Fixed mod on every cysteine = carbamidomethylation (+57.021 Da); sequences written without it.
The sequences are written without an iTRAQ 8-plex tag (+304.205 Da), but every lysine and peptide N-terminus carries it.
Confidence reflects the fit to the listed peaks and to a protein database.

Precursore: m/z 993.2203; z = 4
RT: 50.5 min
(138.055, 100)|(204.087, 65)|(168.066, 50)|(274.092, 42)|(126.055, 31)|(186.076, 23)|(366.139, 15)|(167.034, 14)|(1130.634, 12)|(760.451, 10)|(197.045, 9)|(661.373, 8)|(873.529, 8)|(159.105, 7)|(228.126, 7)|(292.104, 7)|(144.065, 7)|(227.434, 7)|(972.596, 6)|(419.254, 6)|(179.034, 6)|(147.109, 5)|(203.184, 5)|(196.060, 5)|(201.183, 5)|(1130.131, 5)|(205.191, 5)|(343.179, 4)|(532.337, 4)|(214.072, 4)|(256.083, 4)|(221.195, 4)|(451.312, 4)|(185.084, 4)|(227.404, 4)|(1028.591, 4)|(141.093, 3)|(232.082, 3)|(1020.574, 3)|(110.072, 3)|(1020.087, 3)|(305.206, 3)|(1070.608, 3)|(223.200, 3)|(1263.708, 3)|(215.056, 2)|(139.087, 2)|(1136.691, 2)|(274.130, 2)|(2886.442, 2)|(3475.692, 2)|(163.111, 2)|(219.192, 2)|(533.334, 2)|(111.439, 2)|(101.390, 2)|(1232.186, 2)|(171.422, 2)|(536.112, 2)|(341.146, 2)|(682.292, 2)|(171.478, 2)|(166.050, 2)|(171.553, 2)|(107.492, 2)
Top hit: NLEVIVYQVEN[Glycan:HexNAc4Hex5NeuAc1]K
Certainty: probable
Could also be: n/a
Chemical formula: C152[13C]14H273N27[15N]2O80
Monoisotopic mass: 3968.8596 Da
Matched intensity: 66%
Bonds covered: 8 of 11
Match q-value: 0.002
Residues the ladder does not order: Y7-Q8, V9-N11
Peak assignments:
oxonium HexNAc fragment: 138.055
oxonium HexNAc fragment: 144.065
oxonium HexNAc-2H2O: 168.066
oxonium HexNAc-H2O: 186.076
oxonium HexNAc: 204.087
oxonium NeuAc-H2O: 274.092
oxonium NeuAc: 292.104
oxonium HexHexNAc: 366.139
b1: 419.254
y1: 451.312
b2: 532.337
b3: 661.373
b4: 760.451
b5: 873.529
b6: 972.596
Y0^2+: 1028.591
Y1^2+: 1130.131
Y1^2+ isotope: 1130.634
b8: 1263.708

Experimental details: The sample is from Capra hircus. Recorded for this sample: strain: Anhui white goat; material: ovary; itraq mix: prepubertal and pubertal ovaries. Digested with trypsin. Instrument used: Q Exactive HF.